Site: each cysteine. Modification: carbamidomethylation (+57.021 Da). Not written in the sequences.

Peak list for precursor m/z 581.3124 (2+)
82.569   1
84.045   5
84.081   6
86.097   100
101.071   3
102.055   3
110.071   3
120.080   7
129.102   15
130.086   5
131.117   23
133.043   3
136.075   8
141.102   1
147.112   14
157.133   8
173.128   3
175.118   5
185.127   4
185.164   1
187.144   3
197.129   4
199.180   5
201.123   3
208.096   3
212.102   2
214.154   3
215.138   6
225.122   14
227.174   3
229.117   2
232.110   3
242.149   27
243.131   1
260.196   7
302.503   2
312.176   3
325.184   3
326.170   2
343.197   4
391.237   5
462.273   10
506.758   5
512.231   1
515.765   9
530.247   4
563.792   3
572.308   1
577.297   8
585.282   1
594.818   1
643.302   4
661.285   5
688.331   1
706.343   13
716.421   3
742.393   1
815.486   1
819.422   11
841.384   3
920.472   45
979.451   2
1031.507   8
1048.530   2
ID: IQTLEDAMIK (99%)
Modified residues: none | Molecular formula: C50H88N12O17S | Calculated mass: 1160.6111 Da | Precursor error: -0.7 ppm | Intensity explained: 72% | Bond coverage: 9 of 9 | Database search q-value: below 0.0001 | Stretches of unproven order: none
Peak identities:
82.569   1 "unknown"
84.045   5 "imm(E-H2O)"
84.081   6 "imm(K-NH3)"
86.097   100 "imm(L/I)"
101.071   3 "imm(Q)"
102.055   3 "imm(E)"
110.071   3 "unknown"
120.080   7 "unknown"
129.102   15 "y1-H2O"
130.086   5 "y1-NH3"
131.117   23 "unknown"
133.043   3 "unknown"
136.075   8 "unknown"
141.102   1 "unknown"
147.112   14 "y1"
157.133   8 "unknown"
173.128   3 "unknown"
175.118   5 "unknown"
185.127   4 "unknown"
185.164   1 "unknown"
187.144   3 "int. TL-CO"
197.129   4 "int. TL-H2O"
199.180   5 "unknown"
201.123   3 "unknown"
208.096   3 "unknown"
212.102   2 "unknown"
214.154   3 "a2"
215.138   6 "int. TL"
225.122   14 "b2-NH3"
227.174   3 "unknown"
229.117   2 "unknown"
232.110   3 "unknown"
242.149   27 "b2"
243.131   1 "int. LE"
260.196   7 "y2"
302.503   2 "unknown"
312.176   3 "unknown"
325.184   3 "b3-H2O"
326.170   2 "b3-NH3"
343.197   4 "b3"
391.237   5 "y3"
462.273   10 "y4"
506.758   5 "unknown"
512.231   1 "unknown"
515.765   9 "y9-H2O 2+"
530.247   4 "unknown"
563.792   3 "unknown"
572.308   1 "parent-H2O 2+"
577.297   8 "y5"
585.282   1 "unknown"
594.818   1 "unknown"
643.302   4 "unknown"
661.285   5 "unknown"
688.331   1 "y6-H2O"
706.343   13 "y6"
716.421   3 "unknown"
742.393   1 "unknown"
815.486   1 "unknown"
819.422   11 "y7"
841.384   3 "unknown"
920.472   45 "y8"
979.451   2 "unknown"
1031.507   8 "y9-NH3"
1048.530   2 "y9"

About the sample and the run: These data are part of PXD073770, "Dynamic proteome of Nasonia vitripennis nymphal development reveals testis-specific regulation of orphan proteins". Organism of origin: Nasonia vitripennis. Peptides were produced with trypsin as the protease. Mass spectrometer used: Q Exactive HF.